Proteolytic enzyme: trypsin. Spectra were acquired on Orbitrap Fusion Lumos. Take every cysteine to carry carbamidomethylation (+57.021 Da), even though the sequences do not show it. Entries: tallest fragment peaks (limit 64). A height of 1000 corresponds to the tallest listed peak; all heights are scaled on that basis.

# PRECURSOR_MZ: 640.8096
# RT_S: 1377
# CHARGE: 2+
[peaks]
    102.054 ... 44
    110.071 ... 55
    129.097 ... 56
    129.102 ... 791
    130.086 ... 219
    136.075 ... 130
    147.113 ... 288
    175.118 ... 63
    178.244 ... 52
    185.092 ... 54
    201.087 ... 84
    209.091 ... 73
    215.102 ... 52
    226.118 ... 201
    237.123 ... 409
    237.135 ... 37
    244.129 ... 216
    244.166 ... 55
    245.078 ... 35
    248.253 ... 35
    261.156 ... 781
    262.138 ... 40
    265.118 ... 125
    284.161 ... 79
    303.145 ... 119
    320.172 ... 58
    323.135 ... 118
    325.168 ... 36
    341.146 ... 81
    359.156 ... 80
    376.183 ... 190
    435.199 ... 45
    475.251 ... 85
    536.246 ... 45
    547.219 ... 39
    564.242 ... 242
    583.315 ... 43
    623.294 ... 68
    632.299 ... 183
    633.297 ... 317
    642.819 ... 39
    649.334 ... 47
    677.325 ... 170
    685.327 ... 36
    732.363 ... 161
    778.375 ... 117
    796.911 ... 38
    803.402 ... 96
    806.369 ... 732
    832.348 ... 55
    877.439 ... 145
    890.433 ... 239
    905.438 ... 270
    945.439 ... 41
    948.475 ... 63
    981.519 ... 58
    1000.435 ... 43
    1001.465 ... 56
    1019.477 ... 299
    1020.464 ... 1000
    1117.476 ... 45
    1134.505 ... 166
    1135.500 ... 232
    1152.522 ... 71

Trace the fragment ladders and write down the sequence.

At charge 2+, a precursor m/z of 640.8096 gives a neutral mass of 1279.605 Da.

The y-ion series, read from the C-terminus, with a start of 19.018 (water plus a proton):
y1 147.113: +128.095 = K
y2 261.156: +114.043 = N
y3 376.183: +115.027 = D
y4 475.251: +99.068 = V
MH+ - last y ion: 805.36 = an unassigned stretch

With a proton (1.007) as the starting point, the b ladder from the N-terminus reads:
b2 320.172: +319.165 = a gap that fits R + Y (order open)
b3 435.199: +115.027 = D
b4 564.242: +129.043 = E
b5 677.325: +113.083 = L/I
b6 806.369: +129.044 = E
b7 905.438: +99.069 = V
b8 1020.464: +115.026 = D
b9 1134.505: +114.041 = N
Last b ion to MH+ minus water: 128.10 = K

Putting the steps together: (319.165 Da)DELEVDNK. This is not a full sequence. L is written for L/I.

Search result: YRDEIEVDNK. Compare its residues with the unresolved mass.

319.165: YR, 319.164 by calculation
Peptide mass: 1279.604 Da (calculated).

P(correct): 99%
Peak assignments: 147.11 is y1, 261.16 is y2, 376.18 is y3, 475.25 is y4, 320.17 is b2, 435.20 is b3, 564.24 is b4, 677.33 is b5, 806.37 is b6, 905.44 is b7, 1020.46 is b8, 1134.51 is b9, 129.10 is y1-H2O, 130.09 is y1-NH3, 244.13 is y2-NH3, 359.16 is y3-NH3, 303.15 is b2-NH3, 547.22 is b4-NH3, 1117.48 is b9-NH3, 536.25 is a4, 649.33 is a5, 778.38 is a6, 877.44 is a7, 632.30 is p-NH3²⁺, 215.10 is internal VD, 245.08 is internal DE, 102.05 is imm. E, 136.08 is imm. Y, 1135.50 is b9 M+1